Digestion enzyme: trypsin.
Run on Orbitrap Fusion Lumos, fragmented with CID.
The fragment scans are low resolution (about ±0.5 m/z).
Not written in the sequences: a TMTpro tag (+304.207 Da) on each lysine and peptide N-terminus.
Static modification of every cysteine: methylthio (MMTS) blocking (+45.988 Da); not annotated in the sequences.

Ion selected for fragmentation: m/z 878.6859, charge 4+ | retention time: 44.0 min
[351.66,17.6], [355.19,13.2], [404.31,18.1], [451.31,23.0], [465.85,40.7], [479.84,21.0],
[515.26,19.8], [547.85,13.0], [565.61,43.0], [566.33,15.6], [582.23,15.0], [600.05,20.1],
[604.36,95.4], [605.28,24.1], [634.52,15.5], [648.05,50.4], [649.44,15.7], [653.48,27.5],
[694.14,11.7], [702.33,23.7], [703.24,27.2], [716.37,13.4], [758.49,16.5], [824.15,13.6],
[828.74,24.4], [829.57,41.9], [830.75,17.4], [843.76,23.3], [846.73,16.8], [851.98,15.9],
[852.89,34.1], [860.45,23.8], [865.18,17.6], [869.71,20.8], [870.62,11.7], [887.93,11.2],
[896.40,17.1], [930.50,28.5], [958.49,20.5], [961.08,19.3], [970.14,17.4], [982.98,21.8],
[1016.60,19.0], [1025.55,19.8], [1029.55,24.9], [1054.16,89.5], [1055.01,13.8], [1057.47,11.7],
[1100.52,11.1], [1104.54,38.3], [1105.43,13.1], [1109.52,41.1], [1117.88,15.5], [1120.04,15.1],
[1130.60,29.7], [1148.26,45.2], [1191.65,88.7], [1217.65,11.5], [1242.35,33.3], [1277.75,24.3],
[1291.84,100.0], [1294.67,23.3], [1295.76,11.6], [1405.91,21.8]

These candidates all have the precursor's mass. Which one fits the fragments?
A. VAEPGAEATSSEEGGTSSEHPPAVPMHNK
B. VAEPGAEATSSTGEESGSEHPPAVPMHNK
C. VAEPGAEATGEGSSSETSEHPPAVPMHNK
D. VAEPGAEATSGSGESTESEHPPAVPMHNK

VAEPGAEATSSTGEESGSEHPPAVPMHNK, listed as B. Ion matches (b and y): 33 for A, 38 for B, 29 for C and 32 for D.

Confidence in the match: very high, 99%
Peak identities: 404.31: b1 | 451.31: y1 | 465.85: y5^2 | 515.26: y6^2 or b8^2 | 604.36: b3 | 605.28: b3 isotope | 648.05: y9^2 | 702.33: y3 | 716.37: y10^2 | 758.49: b5 | 828.74: y21^3 | 829.57: b6 | 830.75: b6 isotope | 851.98: b15-H2O^2 or y22^3 | 852.89: y13^2 | 896.40: y14^2 | 930.50: y5 | 958.49: b7 | 961.08: y15^2 | 1016.60: y16-H2O^2 | 1025.55: y16^2 | 1029.55: y6 or b8 | 1054.16: y17^2 | 1100.52: y7 or b20-H2O^2 | 1104.54: y18^2 | 1109.52: b20^2 | 1130.60: b9 | 1148.26: y19^2 | 1191.65: y20^2 | 1217.65: b10 | 1242.35: y21^2 or b23^2 | 1277.75: y22^2 | 1291.84: b24^2 | 1294.67: y9 | 1295.76: y9 isotope | 1405.91: b26^2 or y25^2